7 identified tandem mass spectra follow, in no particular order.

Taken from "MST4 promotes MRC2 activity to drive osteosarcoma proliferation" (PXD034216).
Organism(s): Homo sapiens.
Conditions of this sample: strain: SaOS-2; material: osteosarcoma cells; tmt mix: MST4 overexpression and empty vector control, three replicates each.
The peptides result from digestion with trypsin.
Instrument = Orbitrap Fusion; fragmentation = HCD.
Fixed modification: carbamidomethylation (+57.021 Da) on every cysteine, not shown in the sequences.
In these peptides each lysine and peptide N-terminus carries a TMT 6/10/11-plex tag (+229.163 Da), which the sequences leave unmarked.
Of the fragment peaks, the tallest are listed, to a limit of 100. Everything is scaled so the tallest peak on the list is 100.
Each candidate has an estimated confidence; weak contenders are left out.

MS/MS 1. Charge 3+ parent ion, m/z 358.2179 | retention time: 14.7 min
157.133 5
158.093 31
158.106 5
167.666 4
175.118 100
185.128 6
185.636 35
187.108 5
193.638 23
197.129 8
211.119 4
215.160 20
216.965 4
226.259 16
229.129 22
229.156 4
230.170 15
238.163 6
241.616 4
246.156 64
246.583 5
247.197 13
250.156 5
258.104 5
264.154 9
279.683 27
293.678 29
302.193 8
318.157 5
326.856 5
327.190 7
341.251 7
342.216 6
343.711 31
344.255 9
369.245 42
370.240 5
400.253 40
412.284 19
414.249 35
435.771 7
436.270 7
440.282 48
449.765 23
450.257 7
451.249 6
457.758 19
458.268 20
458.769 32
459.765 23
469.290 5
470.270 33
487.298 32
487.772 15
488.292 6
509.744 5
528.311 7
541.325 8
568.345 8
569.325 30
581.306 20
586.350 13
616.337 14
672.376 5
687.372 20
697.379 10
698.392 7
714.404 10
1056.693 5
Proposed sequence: RAEQLAR
Reliability: very strong
PTMs: only the fixed ones | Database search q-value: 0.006
Fragment annotation:
ion	m/z
int(LA-CO)	157.133
y1-NH3+	158.093
y1+	175.118
int(LA)	185.128
b1++	193.638
y2-NH3+	229.129
b2++	229.156
whole tag	230.170
y2+	246.156
b3++	293.678
y3-NH3+	342.216
b5++	414.249
b2-NH3+	440.282
b6++	449.765
y4-NH3+	470.270
y4+	487.298
b3-H2O+	568.345
b3-NH3+	569.325
b3+	586.350
y5+	616.337
y6+	687.372
b4-NH3+	697.379
b4+	714.404

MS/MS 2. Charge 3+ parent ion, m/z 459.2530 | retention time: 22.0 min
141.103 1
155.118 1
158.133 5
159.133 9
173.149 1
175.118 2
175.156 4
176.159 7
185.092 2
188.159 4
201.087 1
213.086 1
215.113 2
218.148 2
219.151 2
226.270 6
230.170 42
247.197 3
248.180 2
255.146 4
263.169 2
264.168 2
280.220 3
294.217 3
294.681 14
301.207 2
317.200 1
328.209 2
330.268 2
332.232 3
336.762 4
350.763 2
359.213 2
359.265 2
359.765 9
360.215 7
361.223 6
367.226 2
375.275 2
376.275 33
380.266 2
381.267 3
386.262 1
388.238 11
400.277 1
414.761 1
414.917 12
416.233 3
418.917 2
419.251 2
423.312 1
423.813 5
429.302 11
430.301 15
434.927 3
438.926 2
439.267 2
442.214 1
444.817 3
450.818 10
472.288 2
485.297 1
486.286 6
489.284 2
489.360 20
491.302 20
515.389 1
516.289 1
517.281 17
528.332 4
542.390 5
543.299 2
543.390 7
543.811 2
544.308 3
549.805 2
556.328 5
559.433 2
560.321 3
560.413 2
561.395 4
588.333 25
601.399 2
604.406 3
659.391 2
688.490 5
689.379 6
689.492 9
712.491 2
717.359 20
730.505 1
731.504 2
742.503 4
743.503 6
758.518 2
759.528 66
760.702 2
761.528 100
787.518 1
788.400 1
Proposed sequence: ASEAEAPDK
Reliability: very strong
PTMs: only the fixed ones | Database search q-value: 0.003
Fragment annotation:
ion	m/z
whole tag	230.170
y3++	294.681
b1+	301.207
y1+	376.275
b2+	388.238
a3+	489.284
y2+	491.302
b3+	517.281
y4+	659.391
b5+	717.359
b6+	788.400

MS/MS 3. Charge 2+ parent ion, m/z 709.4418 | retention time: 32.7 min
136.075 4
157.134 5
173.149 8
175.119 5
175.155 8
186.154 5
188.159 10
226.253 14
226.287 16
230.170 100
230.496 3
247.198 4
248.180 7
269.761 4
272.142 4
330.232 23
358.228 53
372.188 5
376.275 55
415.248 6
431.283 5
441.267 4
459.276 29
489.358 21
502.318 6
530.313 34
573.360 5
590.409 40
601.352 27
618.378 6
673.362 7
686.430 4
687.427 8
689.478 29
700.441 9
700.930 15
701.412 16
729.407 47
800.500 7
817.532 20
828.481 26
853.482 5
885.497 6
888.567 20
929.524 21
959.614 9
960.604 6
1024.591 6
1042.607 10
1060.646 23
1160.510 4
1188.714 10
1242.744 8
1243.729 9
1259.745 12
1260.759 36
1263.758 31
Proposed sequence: QTAAQVTLK
Reliability: very strong
PTMs: only the fixed ones | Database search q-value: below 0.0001
Fragment annotation:
ion	m/z
whole tag	230.170
a1+	330.232
b1+	358.228
int(TAAQ)	372.188
y1+	376.275
a2+	431.283
b2-H2O+	441.267
b2+	459.276
y2+	489.358
a3+	502.318
b3+	530.313
y3+	590.409
b4+	601.352
y4+	689.478
parent-H2O++	700.441
parent-NH3++	700.930
a5+	701.412
b5+	729.407
y5-NH3+	800.500
y5+	817.532
b6+	828.481
y6+	888.567
b7+	929.524
y7+	959.614
b8-H2O+	1024.591
b8+	1042.607
y8+	1060.646

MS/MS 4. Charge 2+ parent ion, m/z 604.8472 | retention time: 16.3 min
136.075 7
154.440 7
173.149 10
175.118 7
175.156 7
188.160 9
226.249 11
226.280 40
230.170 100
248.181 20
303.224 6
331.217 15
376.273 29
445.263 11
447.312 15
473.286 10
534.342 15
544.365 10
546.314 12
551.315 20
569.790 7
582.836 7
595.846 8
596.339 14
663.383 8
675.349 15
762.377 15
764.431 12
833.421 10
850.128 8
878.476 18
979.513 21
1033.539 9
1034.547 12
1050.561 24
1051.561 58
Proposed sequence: TNTESAK
Reliability: very strong
PTMs: only the fixed ones | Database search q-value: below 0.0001
Fragment annotation:
ion	m/z
whole tag	230.170
a1+	303.224
b1+	331.217
y1+	376.273
b2+	445.263
y2+	447.312
y3+	534.342
b3+	546.314
parent-H2O++	595.846
parent-NH3++	596.339
y4+	663.383
b4+	675.349
b5+	762.377
y5+	764.431
b6+	833.421
y6+	878.476

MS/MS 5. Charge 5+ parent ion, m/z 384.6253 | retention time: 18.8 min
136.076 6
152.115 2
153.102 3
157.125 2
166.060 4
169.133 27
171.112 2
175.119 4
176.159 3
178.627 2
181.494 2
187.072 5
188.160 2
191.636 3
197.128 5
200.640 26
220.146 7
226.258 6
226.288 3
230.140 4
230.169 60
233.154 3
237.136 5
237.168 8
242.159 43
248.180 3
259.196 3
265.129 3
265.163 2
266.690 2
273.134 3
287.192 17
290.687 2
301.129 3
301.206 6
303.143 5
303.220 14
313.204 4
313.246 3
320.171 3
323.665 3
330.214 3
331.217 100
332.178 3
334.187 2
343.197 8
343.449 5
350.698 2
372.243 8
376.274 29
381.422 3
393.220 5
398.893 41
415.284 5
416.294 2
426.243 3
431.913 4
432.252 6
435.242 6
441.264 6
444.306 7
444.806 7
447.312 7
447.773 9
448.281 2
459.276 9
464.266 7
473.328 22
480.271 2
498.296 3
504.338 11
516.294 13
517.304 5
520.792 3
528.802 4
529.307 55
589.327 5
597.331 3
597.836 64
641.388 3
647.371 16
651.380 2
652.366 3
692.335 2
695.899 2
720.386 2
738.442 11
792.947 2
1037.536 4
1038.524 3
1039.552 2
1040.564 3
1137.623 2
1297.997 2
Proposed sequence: TPTPVHYRPHGAK
Reliability: very strong
PTMs: only the fixed ones | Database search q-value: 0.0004
Fragment annotation:
ion	m/z
imm. Y	136.076
int(PV-CO)	169.133
int(PV)	197.128
whole tag	230.169
int(VH)	237.136
int(HY-CO)	273.134
int(HY)	301.129
a1+	303.220
int(YR)	320.171
b1+	331.217
int(PVH)	334.187
y1+	376.274
y8+++	398.893
y9+++	431.913
y9+++ 13C	432.252
y2+	447.312
y6++	447.773
y10+++	464.266
y3+	504.338
y7-NH3++	520.792
y7++	529.307
y8-NH3++	589.327
y8++	597.836
y4+	641.388
y9++	647.371
y10++	695.899
y5+	738.442

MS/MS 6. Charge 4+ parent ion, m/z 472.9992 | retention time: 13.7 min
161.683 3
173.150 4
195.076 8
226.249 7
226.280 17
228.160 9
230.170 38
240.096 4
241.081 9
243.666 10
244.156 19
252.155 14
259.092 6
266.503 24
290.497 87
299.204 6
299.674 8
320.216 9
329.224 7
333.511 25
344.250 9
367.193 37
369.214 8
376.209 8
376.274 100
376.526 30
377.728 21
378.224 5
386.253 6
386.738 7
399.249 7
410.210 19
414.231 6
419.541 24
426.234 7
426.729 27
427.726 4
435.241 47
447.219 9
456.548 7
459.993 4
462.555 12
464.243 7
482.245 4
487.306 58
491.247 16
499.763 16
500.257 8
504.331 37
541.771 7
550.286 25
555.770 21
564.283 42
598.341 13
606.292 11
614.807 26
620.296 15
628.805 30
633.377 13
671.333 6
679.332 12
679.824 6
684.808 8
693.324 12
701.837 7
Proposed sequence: RPRDDEEEEQK
Reliability: very strong
PTMs: only the fixed ones | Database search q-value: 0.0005
Fragment annotation:
ion	m/z
whole tag	230.170
int(EE-H2O)	241.081
y2-NH3++	244.156
b4+++	252.155
int(EE)	259.092
b5+++	290.497
b3++	320.216
b6+++	333.511
b4-NH3++	369.214
y1+	376.274
b7+++	376.526
b4++	377.728
b8+++	419.541
b5-H2O++	426.234
b5-NH3++	426.729
b5++	435.241
b9+++	462.555
y2-NH3+	487.306
b6-NH3++	491.247
b6++	499.763
y2+	504.331
b7-NH3++	555.770
b7++	564.283
b8-NH3++	620.296
b8++	628.805
y3+	633.377
b9-NH3++	684.808
b9++	693.324

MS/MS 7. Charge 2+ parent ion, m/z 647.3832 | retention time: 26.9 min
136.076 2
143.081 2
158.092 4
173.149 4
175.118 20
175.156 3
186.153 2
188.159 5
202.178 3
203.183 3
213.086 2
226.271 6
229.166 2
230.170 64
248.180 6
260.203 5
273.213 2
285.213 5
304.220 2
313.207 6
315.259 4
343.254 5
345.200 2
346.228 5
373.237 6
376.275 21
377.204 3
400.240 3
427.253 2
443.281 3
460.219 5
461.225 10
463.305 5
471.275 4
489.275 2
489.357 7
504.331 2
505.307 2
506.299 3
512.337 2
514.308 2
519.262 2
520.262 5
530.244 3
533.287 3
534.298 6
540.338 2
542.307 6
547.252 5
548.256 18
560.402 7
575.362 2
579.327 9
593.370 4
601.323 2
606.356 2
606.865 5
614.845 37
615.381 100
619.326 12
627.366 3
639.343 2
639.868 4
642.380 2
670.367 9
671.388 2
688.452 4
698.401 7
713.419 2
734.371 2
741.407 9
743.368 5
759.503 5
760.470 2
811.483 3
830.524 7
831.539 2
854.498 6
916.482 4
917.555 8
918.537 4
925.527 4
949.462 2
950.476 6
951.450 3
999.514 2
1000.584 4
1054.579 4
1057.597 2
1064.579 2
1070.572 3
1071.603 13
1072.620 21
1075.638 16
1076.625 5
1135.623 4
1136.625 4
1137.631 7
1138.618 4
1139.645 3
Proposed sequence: M[+15.9949]SAAQALK
Reliability: strong
PTMs: oxidation on M1 | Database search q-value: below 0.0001
Fragment annotation:
ion	m/z
whole tag	230.170
y1+	376.275
b1+	377.204
b2-CH4SO+	400.240
b3-CH4SO+	471.275
y2+	489.357
b4-CH4SO+	542.307
y3+	560.402
parent-CH4SO++	615.381
b5-CH4SO+	670.367
y4+	688.452
b5+	734.371
b6-CH4SO+	741.407
y5+	759.503
y6+	830.524
y7+	917.555